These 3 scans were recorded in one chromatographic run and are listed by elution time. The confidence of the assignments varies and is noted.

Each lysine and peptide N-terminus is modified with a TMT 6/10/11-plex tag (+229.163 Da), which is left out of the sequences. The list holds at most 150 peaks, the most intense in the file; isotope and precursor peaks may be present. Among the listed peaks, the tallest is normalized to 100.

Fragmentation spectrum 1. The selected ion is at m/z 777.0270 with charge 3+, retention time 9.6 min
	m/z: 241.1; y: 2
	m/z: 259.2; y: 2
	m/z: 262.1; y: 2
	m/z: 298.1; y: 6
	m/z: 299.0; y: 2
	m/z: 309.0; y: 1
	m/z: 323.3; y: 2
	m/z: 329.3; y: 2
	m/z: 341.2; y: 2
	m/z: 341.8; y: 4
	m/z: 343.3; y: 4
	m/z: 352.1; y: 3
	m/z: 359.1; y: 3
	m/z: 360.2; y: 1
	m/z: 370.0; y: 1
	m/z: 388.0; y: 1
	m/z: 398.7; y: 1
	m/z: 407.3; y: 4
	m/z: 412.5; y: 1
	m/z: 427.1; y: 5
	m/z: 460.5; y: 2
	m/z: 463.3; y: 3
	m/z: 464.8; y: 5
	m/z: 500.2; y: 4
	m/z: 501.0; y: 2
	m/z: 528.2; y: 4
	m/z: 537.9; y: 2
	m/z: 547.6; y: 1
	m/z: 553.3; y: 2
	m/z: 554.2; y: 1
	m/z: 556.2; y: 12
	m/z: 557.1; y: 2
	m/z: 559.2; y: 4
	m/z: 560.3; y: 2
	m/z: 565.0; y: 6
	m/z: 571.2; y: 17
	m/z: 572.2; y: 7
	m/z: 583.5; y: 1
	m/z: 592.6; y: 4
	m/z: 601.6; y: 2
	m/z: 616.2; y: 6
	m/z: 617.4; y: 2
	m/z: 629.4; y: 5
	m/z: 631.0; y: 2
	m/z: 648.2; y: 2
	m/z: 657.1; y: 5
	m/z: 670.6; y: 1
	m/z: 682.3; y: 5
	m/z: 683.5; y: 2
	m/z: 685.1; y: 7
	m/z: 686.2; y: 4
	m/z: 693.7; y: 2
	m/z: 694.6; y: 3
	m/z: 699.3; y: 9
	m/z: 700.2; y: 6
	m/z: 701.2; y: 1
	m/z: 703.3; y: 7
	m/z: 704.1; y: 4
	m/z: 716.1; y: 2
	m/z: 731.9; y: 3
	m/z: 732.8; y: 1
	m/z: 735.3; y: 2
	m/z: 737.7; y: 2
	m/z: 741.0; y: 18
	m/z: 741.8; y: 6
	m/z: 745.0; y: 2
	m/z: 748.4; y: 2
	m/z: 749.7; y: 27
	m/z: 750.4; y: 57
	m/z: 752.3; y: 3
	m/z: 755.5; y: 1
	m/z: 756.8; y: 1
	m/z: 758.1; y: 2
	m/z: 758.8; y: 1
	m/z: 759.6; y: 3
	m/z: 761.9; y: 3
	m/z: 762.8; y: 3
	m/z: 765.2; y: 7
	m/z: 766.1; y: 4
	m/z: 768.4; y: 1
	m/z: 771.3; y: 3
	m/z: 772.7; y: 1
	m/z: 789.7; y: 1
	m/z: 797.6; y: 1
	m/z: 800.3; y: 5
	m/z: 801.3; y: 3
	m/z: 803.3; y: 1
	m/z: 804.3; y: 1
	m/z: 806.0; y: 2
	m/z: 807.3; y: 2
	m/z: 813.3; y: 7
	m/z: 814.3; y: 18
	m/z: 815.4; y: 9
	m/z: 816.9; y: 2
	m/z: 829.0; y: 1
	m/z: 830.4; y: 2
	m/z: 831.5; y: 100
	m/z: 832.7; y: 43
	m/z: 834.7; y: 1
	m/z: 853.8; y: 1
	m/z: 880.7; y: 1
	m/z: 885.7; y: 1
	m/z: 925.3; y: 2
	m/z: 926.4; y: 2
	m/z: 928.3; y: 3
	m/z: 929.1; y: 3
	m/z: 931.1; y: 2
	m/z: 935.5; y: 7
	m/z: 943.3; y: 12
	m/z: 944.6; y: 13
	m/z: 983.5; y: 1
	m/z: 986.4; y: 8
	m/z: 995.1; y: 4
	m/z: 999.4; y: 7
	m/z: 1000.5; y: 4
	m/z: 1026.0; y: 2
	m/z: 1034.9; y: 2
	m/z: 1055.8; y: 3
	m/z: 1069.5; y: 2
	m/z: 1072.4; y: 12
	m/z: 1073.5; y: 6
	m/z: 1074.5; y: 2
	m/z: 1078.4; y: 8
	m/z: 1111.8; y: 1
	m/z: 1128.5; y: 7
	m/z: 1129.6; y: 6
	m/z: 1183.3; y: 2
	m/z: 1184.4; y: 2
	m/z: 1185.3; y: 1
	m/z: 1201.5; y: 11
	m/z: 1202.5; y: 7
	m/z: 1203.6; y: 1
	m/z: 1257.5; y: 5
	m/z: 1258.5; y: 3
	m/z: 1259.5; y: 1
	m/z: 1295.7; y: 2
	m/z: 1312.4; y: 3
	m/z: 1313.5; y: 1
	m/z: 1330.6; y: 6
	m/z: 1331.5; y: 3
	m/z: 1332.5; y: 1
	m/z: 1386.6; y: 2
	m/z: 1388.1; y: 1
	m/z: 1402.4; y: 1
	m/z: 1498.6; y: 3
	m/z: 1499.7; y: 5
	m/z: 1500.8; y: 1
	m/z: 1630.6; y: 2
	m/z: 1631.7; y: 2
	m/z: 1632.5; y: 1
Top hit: LSEGSQPAEEEEDQET(-18.01)PSR
Assignment confidence: weak
Also possible: LSEGSQPAEEEEDQE(-18.01)TPSR [very weak]; LSEGSQPAEEEEDQETPS(-18.01)R [very weak]
Localization is not certain.
Source protein: Apoptotic chromatin condensation inducer in the nucleus (ACIN1, Q9UKV3); Residues: 239-257; Measured neutral mass: 2328.059 Da
Assigned peaks under the best match:
- 359.1: y3+ +PSR
- 571.2: y5+ +ET(-18.01)
- 699.3: y6+ +Q
- 814.3: y7+ +D
- 943.3: y8+ +E
- 1072.4: y9+ +E
- 1201.5: y10+ +E
- 1330.6: y11+ +E
- 1498.6: y13+ +PA
- 749.7: y13++
- 343.3: b1+ +L
- 559.2: b3+ +SE
- 616.2: b4+ +G
- 703.3: b5+ +S
- 831.5: b6+ +Q
- 999.4: b8+ +PA
- 1128.5: b9+ +E
- 1257.5: b10+ +E
- 629.4: b10++
- 944.6: b15++
- 1078.4: b18++ +T(-18.01)PS
- 682.3: y6-NH3+
- 741.0: y13-H2O++
- 813.3: b6-H2O+
- 556.2: b9-H2O++ or b9-NH3++
- 572.2: y5+ M+1
- 683.5: y6-NH3+ M+1
- 704.1: b5+ M+1
- 815.4: y7+ M+1
- 1000.5: b8+ M+1
- 1073.5: y9+ M+1
- 1129.6: b9+ M+1
- 1202.5: y10+ M+1
- 1258.5: b10+ M+1
- 1331.5: y11+ M+1

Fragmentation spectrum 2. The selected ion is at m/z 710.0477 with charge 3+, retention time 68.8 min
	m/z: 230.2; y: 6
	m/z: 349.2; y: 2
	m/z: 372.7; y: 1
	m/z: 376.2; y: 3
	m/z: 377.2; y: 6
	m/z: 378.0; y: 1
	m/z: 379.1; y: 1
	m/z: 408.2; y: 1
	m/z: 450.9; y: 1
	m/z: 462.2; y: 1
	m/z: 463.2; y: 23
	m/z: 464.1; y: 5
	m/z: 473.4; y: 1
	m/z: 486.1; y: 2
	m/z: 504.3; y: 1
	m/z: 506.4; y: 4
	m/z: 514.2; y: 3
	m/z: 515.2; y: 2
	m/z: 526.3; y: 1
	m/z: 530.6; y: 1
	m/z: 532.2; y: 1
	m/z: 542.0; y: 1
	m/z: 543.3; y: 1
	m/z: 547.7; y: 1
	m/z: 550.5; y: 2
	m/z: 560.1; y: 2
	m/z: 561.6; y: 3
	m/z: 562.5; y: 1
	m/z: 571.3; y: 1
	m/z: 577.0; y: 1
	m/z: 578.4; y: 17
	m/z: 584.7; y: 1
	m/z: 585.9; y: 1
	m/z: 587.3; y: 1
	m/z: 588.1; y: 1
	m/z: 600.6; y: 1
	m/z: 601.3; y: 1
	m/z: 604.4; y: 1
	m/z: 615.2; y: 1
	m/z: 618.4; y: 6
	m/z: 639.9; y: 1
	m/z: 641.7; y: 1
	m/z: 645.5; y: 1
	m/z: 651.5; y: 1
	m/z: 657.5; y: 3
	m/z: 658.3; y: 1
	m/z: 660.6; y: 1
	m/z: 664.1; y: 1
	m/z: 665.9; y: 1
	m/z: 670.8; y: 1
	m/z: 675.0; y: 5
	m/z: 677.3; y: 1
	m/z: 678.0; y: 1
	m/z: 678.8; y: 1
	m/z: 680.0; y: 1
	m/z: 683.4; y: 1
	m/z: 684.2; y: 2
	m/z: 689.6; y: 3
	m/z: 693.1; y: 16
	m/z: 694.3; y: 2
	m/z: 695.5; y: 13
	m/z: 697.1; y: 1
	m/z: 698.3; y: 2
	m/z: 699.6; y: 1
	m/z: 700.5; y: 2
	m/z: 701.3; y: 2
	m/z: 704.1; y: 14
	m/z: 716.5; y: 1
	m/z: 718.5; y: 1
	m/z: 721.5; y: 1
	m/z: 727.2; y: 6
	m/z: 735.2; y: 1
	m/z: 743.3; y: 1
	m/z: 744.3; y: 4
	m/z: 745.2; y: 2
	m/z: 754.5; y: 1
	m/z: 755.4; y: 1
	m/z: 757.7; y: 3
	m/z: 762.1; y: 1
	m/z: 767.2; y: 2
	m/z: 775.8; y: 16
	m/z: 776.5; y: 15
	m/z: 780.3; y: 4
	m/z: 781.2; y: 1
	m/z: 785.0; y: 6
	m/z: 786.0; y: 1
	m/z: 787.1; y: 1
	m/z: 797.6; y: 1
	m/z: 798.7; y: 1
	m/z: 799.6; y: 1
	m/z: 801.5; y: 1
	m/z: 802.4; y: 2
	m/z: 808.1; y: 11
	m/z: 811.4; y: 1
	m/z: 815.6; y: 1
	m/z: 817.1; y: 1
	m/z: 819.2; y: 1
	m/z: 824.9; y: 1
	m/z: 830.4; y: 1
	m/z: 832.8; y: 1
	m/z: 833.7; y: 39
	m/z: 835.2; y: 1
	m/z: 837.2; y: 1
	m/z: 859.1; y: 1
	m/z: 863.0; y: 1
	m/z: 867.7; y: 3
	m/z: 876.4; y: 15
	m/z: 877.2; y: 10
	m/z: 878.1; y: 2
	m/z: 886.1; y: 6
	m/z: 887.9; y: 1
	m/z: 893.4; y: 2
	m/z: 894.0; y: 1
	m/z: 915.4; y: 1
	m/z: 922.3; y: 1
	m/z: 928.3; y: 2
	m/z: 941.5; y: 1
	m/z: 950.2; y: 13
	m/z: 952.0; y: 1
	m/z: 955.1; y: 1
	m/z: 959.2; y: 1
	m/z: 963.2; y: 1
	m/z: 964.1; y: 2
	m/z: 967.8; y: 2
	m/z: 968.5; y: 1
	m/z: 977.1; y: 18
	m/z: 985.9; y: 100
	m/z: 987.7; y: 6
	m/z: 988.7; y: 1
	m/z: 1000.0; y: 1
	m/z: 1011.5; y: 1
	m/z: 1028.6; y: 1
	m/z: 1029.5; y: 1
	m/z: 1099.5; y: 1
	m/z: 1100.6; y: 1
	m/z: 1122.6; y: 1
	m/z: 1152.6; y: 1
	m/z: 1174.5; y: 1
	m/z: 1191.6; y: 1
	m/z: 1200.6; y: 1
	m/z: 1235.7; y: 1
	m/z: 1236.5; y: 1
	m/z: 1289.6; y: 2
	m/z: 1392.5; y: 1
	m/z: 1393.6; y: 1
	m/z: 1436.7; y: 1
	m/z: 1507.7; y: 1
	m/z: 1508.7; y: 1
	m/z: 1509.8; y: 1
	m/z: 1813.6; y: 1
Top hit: unassigned
Measured neutral mass: 2127.121 Da

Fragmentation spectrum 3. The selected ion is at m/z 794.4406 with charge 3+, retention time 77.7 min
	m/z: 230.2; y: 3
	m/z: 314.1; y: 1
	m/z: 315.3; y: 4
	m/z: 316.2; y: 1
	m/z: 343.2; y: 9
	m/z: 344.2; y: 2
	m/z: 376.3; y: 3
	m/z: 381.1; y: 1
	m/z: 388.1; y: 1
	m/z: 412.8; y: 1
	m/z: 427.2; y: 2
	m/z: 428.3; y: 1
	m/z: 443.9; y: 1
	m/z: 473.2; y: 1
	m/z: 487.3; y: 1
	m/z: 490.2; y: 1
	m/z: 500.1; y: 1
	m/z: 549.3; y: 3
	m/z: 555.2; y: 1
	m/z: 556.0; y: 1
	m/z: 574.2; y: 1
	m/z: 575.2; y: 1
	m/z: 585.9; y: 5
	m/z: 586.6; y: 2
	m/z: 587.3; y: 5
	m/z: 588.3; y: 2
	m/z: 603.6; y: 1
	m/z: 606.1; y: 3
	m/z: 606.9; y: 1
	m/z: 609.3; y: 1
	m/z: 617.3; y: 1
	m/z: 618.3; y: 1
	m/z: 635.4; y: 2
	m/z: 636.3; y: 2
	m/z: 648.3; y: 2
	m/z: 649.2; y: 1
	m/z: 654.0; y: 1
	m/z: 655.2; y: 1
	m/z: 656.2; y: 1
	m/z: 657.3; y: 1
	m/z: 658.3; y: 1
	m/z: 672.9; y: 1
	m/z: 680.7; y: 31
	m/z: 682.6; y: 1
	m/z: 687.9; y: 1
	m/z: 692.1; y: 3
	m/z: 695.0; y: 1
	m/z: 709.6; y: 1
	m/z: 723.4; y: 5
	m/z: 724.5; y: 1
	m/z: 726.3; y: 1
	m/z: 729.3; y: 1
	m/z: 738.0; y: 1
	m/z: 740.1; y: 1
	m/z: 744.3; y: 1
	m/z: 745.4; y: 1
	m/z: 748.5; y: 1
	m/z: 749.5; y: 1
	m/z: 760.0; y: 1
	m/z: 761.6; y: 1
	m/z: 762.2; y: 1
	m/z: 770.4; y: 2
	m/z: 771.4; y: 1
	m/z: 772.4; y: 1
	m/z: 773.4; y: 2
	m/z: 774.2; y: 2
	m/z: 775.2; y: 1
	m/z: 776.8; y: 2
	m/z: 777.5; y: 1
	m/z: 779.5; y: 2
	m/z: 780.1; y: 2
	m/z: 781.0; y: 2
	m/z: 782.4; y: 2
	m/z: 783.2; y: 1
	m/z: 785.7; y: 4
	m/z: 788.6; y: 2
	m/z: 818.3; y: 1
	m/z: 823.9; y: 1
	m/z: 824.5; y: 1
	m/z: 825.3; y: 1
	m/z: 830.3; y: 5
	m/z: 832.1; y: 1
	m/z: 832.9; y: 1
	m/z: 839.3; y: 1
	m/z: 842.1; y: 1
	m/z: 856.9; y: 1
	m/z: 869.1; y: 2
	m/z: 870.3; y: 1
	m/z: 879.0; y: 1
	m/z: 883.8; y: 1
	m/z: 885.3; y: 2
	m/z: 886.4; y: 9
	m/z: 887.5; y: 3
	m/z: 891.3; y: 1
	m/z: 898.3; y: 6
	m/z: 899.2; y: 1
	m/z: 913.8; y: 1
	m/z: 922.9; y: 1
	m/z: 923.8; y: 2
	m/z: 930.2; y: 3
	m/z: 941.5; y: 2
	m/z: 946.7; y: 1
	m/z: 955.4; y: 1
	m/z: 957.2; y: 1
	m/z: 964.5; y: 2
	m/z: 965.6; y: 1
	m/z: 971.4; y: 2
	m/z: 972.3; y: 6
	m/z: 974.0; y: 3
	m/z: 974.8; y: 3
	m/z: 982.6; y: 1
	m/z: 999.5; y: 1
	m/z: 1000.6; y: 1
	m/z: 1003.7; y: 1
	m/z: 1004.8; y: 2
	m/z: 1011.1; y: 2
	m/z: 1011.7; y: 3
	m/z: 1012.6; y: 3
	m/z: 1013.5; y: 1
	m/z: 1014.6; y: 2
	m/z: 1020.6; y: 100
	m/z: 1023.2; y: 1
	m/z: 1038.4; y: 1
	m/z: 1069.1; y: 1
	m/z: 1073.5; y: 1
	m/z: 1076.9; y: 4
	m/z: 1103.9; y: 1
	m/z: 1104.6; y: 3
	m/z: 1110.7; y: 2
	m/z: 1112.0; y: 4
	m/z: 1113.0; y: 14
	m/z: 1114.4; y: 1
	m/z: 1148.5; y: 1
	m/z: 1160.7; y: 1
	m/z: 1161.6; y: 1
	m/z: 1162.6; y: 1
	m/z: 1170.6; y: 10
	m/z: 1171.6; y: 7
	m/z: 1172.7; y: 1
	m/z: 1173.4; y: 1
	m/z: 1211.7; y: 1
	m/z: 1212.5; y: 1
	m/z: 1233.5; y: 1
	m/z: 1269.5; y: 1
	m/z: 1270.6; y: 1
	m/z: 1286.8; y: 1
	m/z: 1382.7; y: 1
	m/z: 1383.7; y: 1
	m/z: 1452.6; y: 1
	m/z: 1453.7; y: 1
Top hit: LPPGEYILVPSTFEPNK, carrying a sodium ion in place of a proton (+21.982 Da) at an undetermined site
Assignment confidence: strong
Source protein: Calpain-2 catalytic subunit (CAPN2, P17655); Residues: 477-493; Measured neutral mass: 2380.300 Da
Assigned peaks:
- 376.3: y1+ +K
- 587.3: y3+ +PN
- 1170.6: y8+
- 585.9: y8++
- 635.4: y9++ +V
- 692.1: y10++ +L
- 343.2: b1+ +L
- 723.4: b5+
- 886.4: b6+ +Y
- 315.3: a1+
- 788.6: p-H2O+++
- 588.3: y3+ M+1
- 724.5: b5+ M+1
- 887.5: b6+ M+1
- 1171.6: y8+ M+1

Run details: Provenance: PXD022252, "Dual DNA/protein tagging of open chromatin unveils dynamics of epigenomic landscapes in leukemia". The sample is from Homo sapiens. The protease used was trypsin. The instrument was LTQ Orbitrap, and the fragmentation method was CID. Fragments were measured at unit resolution, so match them within 0.5 m/z.